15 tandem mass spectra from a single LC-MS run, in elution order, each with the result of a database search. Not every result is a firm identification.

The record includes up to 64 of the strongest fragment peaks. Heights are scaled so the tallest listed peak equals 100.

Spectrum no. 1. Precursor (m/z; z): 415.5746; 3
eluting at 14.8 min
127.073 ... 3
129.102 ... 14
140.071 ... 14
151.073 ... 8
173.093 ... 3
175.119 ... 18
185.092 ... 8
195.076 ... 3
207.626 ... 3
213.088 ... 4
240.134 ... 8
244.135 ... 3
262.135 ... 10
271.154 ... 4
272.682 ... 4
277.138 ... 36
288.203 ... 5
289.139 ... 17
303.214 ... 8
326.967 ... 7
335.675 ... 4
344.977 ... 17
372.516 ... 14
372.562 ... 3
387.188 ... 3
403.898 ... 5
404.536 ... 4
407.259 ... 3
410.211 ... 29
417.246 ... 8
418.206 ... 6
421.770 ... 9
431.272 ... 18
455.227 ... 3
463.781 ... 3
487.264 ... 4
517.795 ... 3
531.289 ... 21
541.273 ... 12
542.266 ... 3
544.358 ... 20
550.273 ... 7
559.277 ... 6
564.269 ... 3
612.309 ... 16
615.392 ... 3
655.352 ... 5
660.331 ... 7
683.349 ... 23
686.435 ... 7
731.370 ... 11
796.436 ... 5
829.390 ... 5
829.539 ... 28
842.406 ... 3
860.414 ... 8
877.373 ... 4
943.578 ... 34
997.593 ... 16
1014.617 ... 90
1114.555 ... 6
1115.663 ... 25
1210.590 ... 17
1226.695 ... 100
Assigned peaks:
internal-TA: 173.093
y1: 175.119
y3-17^2+: 207.626
b2-18: 213.088
y4^2+: 272.682
y2: 303.214
y10^3+: 372.562
y7^2+: 421.770
y3: 431.272
y8-17^2+: 463.781
a5: 531.289
b5-18: 541.273
y4: 544.358
b5: 559.277
b6-18: 612.309
y5: 615.392
b7-18: 683.349
y6: 686.435
b8-18: 796.436
y8: 943.578
y9-17: 997.593
y9: 1014.617
y10: 1115.663
Putative IDs:
1) ETATRAALQKR: very strong, 99%
Modified residues: none | Chemical formula: C51H93N19O17 | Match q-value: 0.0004 | Residues whose order the peaks leave open: none

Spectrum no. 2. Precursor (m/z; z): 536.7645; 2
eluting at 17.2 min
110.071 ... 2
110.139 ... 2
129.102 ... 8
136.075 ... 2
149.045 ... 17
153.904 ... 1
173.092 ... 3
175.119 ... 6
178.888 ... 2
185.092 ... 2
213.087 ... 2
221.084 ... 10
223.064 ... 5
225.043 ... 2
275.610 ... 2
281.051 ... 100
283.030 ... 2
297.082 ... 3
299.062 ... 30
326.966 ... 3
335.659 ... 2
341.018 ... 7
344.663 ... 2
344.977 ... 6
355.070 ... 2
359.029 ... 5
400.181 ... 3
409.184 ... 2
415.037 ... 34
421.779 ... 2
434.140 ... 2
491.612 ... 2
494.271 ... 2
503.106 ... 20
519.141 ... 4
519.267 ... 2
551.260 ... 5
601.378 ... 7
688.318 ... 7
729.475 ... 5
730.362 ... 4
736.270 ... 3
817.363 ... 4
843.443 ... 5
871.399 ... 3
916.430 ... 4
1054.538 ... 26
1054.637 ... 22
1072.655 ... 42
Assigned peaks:
immonium H: 110.071
a2: 129.102
y1: 175.119
y6-18^2+: 335.659
y6^2+: 344.663
y7-18^2+: 400.181
y7^2+: 409.184
y5: 551.260
y6: 688.318
y7: 817.363
y8: 916.430
Putative IDs:
1) GVVEHSGTMR: strong, 90%
Modified residues: none | Chemical formula: C43H73N15O15S | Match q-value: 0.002 | Residues whose order the peaks leave open: G1-V2, S6-M9

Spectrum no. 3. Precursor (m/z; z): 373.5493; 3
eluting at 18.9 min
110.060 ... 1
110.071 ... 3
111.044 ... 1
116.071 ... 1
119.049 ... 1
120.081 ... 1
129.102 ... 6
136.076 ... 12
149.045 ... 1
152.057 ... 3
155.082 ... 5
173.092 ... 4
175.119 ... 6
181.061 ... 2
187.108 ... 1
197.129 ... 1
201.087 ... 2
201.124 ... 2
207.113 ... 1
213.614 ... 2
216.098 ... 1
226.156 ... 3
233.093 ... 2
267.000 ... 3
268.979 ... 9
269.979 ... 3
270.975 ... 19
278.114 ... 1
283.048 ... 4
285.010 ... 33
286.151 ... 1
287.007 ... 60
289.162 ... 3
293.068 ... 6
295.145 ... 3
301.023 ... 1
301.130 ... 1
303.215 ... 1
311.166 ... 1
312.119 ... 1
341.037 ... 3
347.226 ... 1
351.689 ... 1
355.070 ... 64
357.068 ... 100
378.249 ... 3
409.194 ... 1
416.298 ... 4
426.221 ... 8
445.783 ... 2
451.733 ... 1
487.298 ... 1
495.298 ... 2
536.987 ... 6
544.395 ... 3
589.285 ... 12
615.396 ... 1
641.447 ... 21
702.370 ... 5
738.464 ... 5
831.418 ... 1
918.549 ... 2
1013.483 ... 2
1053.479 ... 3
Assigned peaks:
immonium Y: 136.076
a2: 173.092
y1: 175.119
b2: 201.087
y2: 303.215
y6^2+: 378.249
y3: 416.298
y8^2+: 495.298
y4: 544.395
y5: 641.447
y6-17: 738.464
y7: 918.549
Putative IDs:
1) EAYNPKIKR: strong, 90%
Modified residues: none | Chemical formula: C50H83N15O14 | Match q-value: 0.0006 | Residues whose order the peaks leave open: none
Probable second peptide in the scan: SQAEIYHNR/3 at m/z 373.18, with b2 216.098, y2 289.162, y3 426.221, y4 589.285, y5 702.370, y6 831.418

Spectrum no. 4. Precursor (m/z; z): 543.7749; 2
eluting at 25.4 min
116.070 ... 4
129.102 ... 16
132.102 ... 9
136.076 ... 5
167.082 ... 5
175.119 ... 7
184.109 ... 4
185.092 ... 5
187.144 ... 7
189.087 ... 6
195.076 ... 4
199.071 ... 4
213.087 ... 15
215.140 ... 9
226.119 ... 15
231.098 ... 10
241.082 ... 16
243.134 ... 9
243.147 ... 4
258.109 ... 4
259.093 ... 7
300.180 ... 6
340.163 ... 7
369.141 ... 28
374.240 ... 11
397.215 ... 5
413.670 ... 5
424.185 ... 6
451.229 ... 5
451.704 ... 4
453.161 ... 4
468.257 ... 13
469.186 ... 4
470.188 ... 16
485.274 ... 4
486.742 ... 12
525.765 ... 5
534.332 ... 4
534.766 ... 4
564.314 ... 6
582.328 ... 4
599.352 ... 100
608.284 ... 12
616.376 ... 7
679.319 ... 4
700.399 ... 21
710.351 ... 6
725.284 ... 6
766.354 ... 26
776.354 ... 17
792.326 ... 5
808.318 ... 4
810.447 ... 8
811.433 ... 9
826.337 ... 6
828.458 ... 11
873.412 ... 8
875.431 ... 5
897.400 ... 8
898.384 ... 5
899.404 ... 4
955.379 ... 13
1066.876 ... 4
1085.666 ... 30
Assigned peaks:
y1: 132.102
internal-PQ: 226.119
a2: 231.098
b2-18: 241.082
internal-NK: 243.147
internal-EQ: 258.109
b2: 259.093
y5^2+: 300.180
internal-PQN: 340.163
b3-18: 369.141
y3: 374.240
internal-PQNK: 468.257
b4-18: 470.188
y4-17: 485.274
precursor-18^2+: 534.766
y5-17: 582.328
y5: 599.352
y6: 700.399
y7-18: 810.447
y7-17: 811.433
y7: 828.458
Putative IDs:
1) EEQTPQNKI: very strong, 99%
Modified residues: none | Chemical formula: C45H75N13O18 | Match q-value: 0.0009 | Residues whose order the peaks leave open: P5-Q6, N7-K8

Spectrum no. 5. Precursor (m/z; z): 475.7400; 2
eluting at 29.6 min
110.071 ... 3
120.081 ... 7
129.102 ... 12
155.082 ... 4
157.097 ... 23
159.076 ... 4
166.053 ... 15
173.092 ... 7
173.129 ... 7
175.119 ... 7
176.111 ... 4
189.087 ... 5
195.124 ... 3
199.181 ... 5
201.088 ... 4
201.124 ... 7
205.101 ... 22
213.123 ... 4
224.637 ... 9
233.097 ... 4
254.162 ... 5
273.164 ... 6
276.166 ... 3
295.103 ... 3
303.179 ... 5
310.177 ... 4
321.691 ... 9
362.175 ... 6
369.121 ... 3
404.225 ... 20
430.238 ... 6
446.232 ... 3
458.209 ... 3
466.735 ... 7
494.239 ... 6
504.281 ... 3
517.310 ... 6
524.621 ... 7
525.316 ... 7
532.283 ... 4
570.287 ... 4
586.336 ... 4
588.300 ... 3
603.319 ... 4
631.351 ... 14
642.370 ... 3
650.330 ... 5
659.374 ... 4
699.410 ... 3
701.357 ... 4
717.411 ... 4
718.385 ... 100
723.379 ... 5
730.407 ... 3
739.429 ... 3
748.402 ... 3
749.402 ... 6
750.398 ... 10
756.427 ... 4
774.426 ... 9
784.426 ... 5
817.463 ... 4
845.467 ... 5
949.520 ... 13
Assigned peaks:
y1: 175.119
a2: 205.101
b2: 233.097
y3: 303.179
y4: 404.225
precursor-18^2+: 466.735
y5: 517.310
y6: 631.351
y7-17: 701.357
y7: 718.385
Putative IDs:
1) TMSNITAGR: very strong, 99%
Modified residues: none | Chemical formula: C37H67N13O14S | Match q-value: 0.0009 | Residues whose order the peaks leave open: T1-M2, A7-G8

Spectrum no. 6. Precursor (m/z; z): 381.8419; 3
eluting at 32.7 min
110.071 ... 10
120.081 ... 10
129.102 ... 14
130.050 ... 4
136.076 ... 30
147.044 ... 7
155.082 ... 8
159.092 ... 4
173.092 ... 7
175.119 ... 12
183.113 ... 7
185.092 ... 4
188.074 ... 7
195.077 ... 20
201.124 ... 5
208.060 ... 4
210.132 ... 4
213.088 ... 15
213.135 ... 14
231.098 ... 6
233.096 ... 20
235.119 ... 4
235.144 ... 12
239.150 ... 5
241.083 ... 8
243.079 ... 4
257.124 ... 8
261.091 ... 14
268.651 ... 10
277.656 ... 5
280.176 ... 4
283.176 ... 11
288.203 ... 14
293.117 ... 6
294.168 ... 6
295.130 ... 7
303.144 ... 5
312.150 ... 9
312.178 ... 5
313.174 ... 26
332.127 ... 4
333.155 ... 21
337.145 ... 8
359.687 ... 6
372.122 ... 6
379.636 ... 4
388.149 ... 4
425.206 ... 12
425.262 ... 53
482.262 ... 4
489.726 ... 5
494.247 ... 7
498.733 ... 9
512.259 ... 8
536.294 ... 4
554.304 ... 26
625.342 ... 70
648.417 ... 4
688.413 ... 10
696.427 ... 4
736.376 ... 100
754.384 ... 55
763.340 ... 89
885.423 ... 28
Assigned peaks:
immonium H: 110.071
y3^2+: 213.135
a2: 231.098
internal-EM-28: 233.096
b2-18: 241.083
internal-EM-18: 243.079
internal-EM: 261.091
y4-18^2+: 268.651
y4^2+: 277.656
y2: 288.203
internal-HR: 294.168
y5^2+: 313.174
internal-MEA: 332.127
b3-18: 372.122
y3: 425.262
internal-AEHR: 494.247
y8-18^2+: 498.733
y4-18: 536.294
y4: 554.304
y5: 625.342
y6-18: 736.376
y6: 754.384
y7: 885.423
Putative IDs:
1) EEMEAEHRL: very strong, 99%
Modified residues: none | Chemical formula: C46H74N14O18S | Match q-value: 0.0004 | Residues whose order the peaks leave open: R8-L9

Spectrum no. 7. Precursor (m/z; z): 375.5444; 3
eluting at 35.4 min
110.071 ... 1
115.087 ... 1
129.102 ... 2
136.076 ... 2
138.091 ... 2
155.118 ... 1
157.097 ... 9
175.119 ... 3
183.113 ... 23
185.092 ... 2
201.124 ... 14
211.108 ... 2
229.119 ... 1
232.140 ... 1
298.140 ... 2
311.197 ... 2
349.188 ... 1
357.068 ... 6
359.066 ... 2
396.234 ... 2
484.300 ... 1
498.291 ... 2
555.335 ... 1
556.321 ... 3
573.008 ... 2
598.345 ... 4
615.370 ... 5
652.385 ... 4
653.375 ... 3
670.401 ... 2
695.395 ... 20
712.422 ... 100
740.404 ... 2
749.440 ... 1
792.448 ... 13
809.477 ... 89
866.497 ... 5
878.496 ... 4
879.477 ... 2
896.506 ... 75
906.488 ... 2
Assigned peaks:
internal-SP-28: 157.097
y1: 175.119
internal-SP: 185.092
a2: 201.124
b2-18: 211.108
b2: 229.119
y2: 232.140
b3-18: 298.140
y4-17: 484.300
y9^2+: 498.291
y5-17: 598.345
y5: 615.370
y6-17: 695.395
y6: 712.422
y7-17: 792.448
y7: 809.477
y8-18: 878.496
y8-17: 879.477
y8: 896.506
Putative IDs:
1) EVSPPNLRGR: very strong, 99%
Modified residues: none | Chemical formula: C47H81N17O15 | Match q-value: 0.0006 | Residues whose order the peaks leave open: N6-R8

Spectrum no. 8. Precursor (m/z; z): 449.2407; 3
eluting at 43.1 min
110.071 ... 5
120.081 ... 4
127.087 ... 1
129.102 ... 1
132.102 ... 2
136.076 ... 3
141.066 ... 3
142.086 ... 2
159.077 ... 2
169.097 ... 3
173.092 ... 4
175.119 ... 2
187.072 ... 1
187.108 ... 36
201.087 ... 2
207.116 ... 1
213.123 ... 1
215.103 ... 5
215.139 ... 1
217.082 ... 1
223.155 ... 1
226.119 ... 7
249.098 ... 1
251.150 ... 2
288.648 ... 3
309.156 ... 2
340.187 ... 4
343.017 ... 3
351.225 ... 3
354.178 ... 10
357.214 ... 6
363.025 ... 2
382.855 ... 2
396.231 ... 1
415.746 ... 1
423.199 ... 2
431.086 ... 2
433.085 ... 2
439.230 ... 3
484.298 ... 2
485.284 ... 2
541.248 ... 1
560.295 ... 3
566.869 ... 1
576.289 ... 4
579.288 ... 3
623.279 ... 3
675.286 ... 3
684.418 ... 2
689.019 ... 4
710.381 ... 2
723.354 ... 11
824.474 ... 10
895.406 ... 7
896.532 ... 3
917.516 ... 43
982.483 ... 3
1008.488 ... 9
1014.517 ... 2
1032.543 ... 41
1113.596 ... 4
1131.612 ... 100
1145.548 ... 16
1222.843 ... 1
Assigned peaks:
y1: 175.119
a2: 187.108
b2: 215.103
internal-SE: 217.082
y6^2+: 351.225
y7^2+: 415.746
y4-17: 484.298
y6-17: 684.418
y8: 917.516
y9: 1032.543
y10-18: 1113.596
y10: 1131.612
Putative IDs:
1) DVVDSETVVRAR: very strong, 99%
Modified residues: none | Chemical formula: C55H96N18O21 | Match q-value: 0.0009 | Residues whose order the peaks leave open: D1-V2, T7-A11
Probable second peptide in the scan: AEHLGDFHRTY/3 at m/z 449.21, with b2 201.087, y3 439.230, y4 576.289, b6 623.279, y5 723.354, y7 895.406, y8 1008.488, y9 1145.548

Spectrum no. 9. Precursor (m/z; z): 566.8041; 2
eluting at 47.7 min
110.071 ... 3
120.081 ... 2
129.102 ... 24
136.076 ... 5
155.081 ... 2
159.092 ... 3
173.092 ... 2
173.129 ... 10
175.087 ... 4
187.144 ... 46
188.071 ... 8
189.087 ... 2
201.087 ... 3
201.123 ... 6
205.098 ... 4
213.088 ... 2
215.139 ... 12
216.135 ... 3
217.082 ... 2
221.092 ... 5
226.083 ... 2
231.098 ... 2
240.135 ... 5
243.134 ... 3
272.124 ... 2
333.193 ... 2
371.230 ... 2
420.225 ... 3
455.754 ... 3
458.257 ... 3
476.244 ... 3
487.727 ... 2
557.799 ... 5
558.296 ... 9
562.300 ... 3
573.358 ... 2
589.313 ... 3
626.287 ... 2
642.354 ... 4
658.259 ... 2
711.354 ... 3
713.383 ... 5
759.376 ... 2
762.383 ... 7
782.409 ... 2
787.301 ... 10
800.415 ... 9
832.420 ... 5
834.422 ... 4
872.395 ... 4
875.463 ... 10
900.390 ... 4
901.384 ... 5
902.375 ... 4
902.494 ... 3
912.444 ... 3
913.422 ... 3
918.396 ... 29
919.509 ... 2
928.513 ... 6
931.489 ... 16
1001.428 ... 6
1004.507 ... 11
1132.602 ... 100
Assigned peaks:
immonium W: 159.092
y1: 205.098
b2-18: 240.135
internal-AEA: 272.124
y2: 333.193
b3: 371.230
y3: 420.225
b9-18^2+: 455.754
precursor-18^2+: 557.799
precursor-17^2+: 558.296
y5: 562.300
b7: 713.383
y7: 762.383
b8-18: 782.409
b8: 800.415
y8: 875.463
b9: 928.513
y9: 1004.507
precursor: 1132.602
Putative IDs:
1) KELAEAASKW: very strong, 99%
Modified residues: none | Chemical formula: C51H81N13O16 | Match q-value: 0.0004 | Residues whose order the peaks leave open: A4-E5

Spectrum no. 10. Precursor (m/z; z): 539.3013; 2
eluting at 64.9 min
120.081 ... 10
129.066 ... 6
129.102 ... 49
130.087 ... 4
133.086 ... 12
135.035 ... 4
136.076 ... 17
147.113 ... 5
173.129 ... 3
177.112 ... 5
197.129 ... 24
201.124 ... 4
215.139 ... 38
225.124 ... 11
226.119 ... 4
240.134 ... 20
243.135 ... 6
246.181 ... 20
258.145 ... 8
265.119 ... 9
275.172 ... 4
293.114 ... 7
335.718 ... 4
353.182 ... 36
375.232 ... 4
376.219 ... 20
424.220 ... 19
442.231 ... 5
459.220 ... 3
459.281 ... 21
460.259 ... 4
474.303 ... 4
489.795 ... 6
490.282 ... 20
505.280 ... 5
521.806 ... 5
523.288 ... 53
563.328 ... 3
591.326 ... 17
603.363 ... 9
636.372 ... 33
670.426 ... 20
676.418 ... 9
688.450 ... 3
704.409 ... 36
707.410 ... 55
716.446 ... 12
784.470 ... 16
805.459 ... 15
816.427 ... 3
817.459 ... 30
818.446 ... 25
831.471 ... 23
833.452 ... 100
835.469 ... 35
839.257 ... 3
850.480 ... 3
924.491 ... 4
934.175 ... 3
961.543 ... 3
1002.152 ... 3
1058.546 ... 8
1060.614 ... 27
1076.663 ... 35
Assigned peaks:
immonium F: 120.081
y1-18: 129.102
y1-17: 130.087
y1: 147.113
a2: 215.139
b2-18: 225.124
b2: 243.135
y2-17: 258.145
y2: 275.172
b3-18: 353.182
y3: 376.219
b4-18: 424.220
b4: 442.231
internal-QAIF: 460.259
y4-18: 505.280
y4: 523.288
y5: 636.372
y6: 707.410
y7-18: 817.459
y7-17: 818.446
y7: 835.469
Putative IDs:
1) EIQAIFTQK: very strong, 99%
Modified residues: none | Chemical formula: C49H80N12O15 | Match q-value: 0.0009 | Residues whose order the peaks leave open: E1-I2
Probable second peptide in the scan: RLASYLEKV/2 at m/z 539.82, with y2 246.181, b5 591.326, b6 704.409, b7 833.452, b8 961.543

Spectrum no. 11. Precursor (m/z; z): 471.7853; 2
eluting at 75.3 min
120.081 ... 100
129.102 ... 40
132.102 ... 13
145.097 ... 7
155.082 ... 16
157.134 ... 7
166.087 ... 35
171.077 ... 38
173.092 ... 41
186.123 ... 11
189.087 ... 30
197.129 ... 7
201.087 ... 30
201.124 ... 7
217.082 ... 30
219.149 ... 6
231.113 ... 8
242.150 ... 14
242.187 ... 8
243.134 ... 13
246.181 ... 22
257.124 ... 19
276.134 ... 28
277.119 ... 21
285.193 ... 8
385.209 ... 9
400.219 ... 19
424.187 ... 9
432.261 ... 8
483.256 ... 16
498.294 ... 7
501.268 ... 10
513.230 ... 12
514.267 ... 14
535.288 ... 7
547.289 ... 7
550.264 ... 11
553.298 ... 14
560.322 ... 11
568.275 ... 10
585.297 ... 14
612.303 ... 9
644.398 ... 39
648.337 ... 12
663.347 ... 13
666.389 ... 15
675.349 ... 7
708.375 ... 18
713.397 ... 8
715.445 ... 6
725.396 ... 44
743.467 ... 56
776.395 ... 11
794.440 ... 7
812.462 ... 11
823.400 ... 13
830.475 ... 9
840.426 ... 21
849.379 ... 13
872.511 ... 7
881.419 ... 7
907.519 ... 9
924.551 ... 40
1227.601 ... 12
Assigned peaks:
y1: 132.102
b2: 242.150
b5: 483.256
y6: 644.398
b8-17: 794.440
Putative IDs:
1) QLGPSTKVL: moderate, 65%
Probable second peptide in the scan: TDGKVFQF/2 at m/z 471.24, with y1 166.087, b2 217.082, b5 501.268, b6 648.337, y6 725.396, b7 776.395, y7 840.426

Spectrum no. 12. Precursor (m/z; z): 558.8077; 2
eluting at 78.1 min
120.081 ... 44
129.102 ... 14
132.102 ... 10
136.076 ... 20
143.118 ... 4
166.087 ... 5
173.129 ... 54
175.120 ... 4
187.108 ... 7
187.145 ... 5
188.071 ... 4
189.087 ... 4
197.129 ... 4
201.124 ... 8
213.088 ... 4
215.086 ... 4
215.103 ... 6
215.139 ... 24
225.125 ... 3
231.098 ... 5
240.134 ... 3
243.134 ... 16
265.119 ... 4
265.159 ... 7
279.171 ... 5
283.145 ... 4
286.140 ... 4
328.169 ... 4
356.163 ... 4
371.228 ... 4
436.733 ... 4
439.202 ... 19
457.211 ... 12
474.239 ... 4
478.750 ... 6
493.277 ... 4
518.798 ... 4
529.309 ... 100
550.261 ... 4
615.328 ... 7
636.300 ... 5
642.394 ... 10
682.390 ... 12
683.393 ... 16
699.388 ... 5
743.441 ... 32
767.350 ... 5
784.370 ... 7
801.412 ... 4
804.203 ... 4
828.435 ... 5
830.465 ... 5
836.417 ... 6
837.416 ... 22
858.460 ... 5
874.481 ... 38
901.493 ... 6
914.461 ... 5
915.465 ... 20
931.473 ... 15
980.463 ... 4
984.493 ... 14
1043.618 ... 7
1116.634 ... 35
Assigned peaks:
y1: 175.120
a2: 215.139
b2-18: 225.125
b2: 243.134
y5^2+: 265.159
b3-18: 356.163
b4-18: 457.211
y5: 529.309
y6: 642.394
y7: 743.441
y8: 874.481
Putative IDs:
1) ELMTLPGVTR: very strong, 99%
Modified residues: none | Chemical formula: C48H85N13O15S | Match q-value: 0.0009 | Residues whose order the peaks leave open: E1-L2, P6-T9

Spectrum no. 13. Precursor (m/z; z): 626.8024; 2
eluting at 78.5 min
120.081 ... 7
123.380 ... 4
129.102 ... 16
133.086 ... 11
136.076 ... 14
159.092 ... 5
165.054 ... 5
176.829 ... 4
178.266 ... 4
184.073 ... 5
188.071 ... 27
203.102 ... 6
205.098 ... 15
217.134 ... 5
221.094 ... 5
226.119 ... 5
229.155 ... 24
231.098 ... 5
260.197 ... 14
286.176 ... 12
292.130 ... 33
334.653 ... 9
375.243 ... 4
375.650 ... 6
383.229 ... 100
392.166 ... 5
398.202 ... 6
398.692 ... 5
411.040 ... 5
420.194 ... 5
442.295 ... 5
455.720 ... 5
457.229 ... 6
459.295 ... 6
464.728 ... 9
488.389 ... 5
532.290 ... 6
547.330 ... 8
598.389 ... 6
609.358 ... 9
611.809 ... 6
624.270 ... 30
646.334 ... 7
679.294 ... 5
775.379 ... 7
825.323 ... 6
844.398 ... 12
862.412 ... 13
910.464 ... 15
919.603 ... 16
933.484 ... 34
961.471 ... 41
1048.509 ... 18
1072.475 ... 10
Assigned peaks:
immonium F: 120.081
immonium W: 159.092
y1: 205.098
y2: 292.130
b4: 532.290
b5: 646.334
b6: 775.379
b7-18: 844.398
b7: 862.412
a8: 933.484
b8: 961.471
b9: 1048.509
Putative IDs:
1) REFVNESVSW: very strong, 99%
Modified residues: none | Chemical formula: C56H81N15O18 | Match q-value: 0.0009 | Residues whose order the peaks leave open: R1-V4

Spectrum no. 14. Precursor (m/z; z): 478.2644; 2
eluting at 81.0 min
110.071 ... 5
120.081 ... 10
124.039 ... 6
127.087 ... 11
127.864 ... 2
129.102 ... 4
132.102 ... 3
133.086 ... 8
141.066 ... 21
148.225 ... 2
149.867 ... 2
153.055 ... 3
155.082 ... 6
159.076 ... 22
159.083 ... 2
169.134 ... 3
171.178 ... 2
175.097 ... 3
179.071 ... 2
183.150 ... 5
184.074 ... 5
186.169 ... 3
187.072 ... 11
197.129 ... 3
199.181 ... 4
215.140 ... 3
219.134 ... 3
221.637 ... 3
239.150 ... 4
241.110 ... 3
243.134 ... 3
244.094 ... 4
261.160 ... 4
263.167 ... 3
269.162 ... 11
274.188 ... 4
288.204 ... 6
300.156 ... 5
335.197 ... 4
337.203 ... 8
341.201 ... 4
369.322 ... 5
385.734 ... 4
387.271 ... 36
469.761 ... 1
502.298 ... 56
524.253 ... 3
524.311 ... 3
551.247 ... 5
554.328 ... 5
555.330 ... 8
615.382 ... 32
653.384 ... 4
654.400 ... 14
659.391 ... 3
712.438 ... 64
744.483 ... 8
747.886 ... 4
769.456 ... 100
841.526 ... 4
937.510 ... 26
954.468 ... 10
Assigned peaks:
internal-GP-28: 127.087
y1: 132.102
internal-GP: 155.082
a2: 159.076
b2: 187.072
b3: 244.094
y2: 288.204
y3: 387.271
y4: 502.298
b6-18: 551.247
y5: 615.382
y6: 712.438
y7: 769.456
Putative IDs:
1) GEGPLDVRL: very strong, 99%
Modified residues: none | Chemical formula: C41H70N12O14 | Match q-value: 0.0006 | Residues whose order the peaks leave open: G1-E2

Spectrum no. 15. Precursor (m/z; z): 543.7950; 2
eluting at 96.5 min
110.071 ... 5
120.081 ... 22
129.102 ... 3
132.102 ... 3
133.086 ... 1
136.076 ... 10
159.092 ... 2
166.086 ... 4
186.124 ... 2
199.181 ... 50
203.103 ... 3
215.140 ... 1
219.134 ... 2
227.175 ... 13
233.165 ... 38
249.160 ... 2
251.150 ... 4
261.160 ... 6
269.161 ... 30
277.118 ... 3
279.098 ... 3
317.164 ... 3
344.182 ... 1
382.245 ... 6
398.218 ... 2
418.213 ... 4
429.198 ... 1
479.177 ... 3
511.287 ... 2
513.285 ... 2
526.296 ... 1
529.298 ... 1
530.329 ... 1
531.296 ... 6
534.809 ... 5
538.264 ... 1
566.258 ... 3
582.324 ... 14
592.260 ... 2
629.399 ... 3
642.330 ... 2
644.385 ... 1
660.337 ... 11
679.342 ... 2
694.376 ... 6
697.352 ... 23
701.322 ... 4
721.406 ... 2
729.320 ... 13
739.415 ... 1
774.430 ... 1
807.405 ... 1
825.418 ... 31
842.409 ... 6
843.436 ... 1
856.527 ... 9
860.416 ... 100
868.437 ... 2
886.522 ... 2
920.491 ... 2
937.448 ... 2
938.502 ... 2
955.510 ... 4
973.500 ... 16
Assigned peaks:
immonium H: 110.071
y1: 132.102
immonium Y: 136.076
a2: 199.181
b2: 227.175
y2-18: 251.150
y2: 269.161
internal-YD: 279.098
y3: 382.245
internal-DAEI: 429.198
internal-YDAE: 479.177
y4: 511.287
y5: 582.324
y6-18: 679.342
y6: 697.352
y7-18: 842.409
y7: 860.416
y8: 973.500
Putative IDs:
1) LLYDAEIHL: very strong, 99%
Modified residues: none | Chemical formula: C51H79N11O15 | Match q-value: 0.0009 | Residues whose order the peaks leave open: none

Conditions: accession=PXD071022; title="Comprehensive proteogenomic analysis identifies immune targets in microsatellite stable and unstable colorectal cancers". The sample was sourced from Homo sapiens. Recorded for this sample: material: primary tumor tissue (colon); clinical group: colorectal adenocarcinoma; extract: HLA class I peptides (W6/32 immunoprecipitation). No protease digestion was performed before the peptides were measured. The instrument used was Orbitrap Ascend.